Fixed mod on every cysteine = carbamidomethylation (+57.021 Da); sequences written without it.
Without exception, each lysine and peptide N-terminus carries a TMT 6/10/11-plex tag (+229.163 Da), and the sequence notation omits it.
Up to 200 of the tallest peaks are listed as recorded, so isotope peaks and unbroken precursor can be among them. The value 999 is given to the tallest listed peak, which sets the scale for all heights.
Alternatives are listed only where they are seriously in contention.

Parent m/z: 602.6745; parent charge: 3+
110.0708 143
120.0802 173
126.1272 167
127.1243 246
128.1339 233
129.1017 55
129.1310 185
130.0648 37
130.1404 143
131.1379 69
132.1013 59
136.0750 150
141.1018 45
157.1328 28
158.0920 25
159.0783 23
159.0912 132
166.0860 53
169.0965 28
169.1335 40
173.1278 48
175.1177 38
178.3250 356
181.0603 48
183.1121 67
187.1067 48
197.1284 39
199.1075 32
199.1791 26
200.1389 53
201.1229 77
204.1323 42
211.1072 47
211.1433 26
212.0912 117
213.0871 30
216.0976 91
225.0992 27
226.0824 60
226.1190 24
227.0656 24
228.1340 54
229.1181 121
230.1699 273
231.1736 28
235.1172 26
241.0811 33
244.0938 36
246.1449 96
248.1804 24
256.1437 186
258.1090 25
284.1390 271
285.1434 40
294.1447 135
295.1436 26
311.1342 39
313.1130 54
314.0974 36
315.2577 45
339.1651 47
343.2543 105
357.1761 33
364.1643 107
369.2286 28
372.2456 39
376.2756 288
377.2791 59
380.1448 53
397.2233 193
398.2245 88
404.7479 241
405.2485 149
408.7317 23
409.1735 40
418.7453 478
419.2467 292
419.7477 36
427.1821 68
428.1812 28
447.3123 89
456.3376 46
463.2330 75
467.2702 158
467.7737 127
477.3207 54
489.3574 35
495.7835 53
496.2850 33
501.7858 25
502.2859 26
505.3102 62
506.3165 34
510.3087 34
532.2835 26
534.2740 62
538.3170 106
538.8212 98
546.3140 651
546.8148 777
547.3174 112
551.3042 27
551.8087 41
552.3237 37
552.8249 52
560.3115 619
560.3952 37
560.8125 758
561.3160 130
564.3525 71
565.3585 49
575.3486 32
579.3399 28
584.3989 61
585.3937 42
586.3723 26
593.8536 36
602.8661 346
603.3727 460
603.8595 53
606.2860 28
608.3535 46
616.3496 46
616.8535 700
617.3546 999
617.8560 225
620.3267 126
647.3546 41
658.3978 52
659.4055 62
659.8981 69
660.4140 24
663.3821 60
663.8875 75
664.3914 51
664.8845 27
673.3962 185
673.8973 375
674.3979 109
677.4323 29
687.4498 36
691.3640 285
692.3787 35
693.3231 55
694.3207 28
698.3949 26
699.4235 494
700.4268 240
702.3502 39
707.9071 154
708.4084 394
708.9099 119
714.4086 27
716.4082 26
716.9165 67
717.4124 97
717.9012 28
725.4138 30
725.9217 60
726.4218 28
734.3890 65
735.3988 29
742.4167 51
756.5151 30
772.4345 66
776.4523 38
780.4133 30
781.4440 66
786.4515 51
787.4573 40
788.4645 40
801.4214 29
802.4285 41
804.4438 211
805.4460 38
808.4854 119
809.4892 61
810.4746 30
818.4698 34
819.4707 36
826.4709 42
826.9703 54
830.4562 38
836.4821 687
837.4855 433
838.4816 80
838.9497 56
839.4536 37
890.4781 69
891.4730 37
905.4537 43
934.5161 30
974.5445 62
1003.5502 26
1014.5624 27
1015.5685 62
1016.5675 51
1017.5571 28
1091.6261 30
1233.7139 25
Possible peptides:
  LLQDHPWLLSQNL (firm)
Mods: only the fixed ones | Chemical formula: C81[13C]4H133N20[15N]O22 | Error: -1.2 ppm | Explained intensity: 46% | Cleavages seen: 12 of 12 | Measured neutral mass: 1805.002 Da | Cleavage: one end was not made by the enzyme | Residues whose order the peaks leave open: none
Peak annotations: 132.1013: y1, 246.1449: y2, 343.2543: b1, 456.3376: b2, 584.3989: b3, 699.4235: b4, 836.4821: b5, 418.7453: b5^2, 467.2702: b6^2, 560.3115: b7^2, 616.8535: b8^2, 673.3962: b9^2, 716.9165: b10^2, 228.1340: y2-18, 229.1181: y2-17, 357.1761: y3-17, 818.4698: b5-18, 551.3042: b7-18^2, 707.9071: b10-18^2, 772.4345: b11-17^2, 315.2577: a1, 808.4854: a5, 397.2233: internal PWL, 510.3087: internal PWLL, 110.0708: imm. H, 159.0912: imm. W, 230.1699: tag ion, 126.1272: reporter ion, 127.1243: reporter ion, 128.1339: reporter ion, 129.1310: reporter ion, 130.1404: reporter ion, 131.1379: reporter ion, 231.1736: tag ion iso1, 398.2245: internal PWL iso1, 419.2467: b5^2 iso1, 419.7477: b5^2 iso2, 467.7737: b6^2 iso1, 560.8125: b7^2 iso1, 561.3160: b7^2 iso2, 617.3546: b8^2 iso1, 617.8560: b8^2 iso2, 700.4268: b4 iso1, 717.4124: b10^2 iso1, 809.4892: a5 iso1, 819.4707: b5-18 iso1, 837.4855: b5 iso1, 838.4816: b5 iso2

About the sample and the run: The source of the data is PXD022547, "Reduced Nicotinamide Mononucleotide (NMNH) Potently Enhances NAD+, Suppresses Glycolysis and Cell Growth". Taxon: Homo sapiens. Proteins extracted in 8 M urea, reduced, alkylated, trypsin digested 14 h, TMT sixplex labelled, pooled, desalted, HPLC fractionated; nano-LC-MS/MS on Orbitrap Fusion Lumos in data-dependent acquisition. Experimental condition: material: cultured cells. Enzyme used for proteolysis: trypsin. MS2 spectra: HCD, acquired on Orbitrap Fusion Lumos.